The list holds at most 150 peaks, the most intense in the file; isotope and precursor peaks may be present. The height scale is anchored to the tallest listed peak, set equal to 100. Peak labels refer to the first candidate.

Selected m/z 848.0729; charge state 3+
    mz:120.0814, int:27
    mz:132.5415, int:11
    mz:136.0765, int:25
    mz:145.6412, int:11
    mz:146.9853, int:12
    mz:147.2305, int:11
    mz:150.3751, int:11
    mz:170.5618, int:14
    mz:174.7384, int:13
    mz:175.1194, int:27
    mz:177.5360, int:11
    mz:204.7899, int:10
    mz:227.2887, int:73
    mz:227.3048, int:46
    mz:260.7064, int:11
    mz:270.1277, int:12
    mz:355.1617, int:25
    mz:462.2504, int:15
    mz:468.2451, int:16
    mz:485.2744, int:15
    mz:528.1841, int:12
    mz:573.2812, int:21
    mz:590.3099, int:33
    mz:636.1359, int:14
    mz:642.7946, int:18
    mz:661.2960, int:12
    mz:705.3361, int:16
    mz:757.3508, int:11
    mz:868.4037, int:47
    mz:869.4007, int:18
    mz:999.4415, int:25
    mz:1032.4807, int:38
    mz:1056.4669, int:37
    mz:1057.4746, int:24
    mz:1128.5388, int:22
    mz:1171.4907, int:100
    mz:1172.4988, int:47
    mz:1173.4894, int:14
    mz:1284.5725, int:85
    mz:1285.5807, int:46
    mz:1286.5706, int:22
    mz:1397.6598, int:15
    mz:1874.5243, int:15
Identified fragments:
- y1 +R, 175.1194
- y4 +GMV, 462.2504
- y5 +Q, 590.3099
- y6 +D, 705.3361
- y7 +Y, 868.4037
- y8 +M, 999.4415
- y9 +G, 1056.4669
- y10 +N(+0.98), 1171.4907
- y11 +L, 1284.5725
- y11^2, 642.7946
- y12 +L, 1397.6598
- b5, 485.2744
- b11, 1032.4807
- y5-NH3, 573.2812
- b4-NH3, 355.1617
- b5-NH3, 468.2451
- b12-NH3, 1128.5388
- Imm-F, 120.0814
- Imm-Y, 136.0765
- y7 isotope, 869.4007
- y9 isotope, 1057.4746
- y10 isotope, 1172.4988
- y11 isotope, 1285.5807
Ranking:
* QTAALGGGFDNLLLN(+0.98)GMYDQGMVR 99%
Modifications: deamidation on N15
Molecular formula: C109H172N30O36S2
Intensity explained: 68%
Cleavages seen: 12 of 23
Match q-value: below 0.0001
Neutral mass: 2541.197 Da
Stretches of unproven order: Q1-L5, G6-N11, G21-V23

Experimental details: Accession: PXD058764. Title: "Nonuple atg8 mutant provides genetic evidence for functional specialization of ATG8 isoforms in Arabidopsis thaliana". Material from Arabidopsis thaliana was analysed. Sample details: strain: Col-0; material: seedlings, 7-day-old; extract: streptavidin pull-down of biotinylated proteins, on-bead trypsin digest. Digestion was done with trypsin. Fragmentation: HCD; instrument: Orbitrap Exploris 480.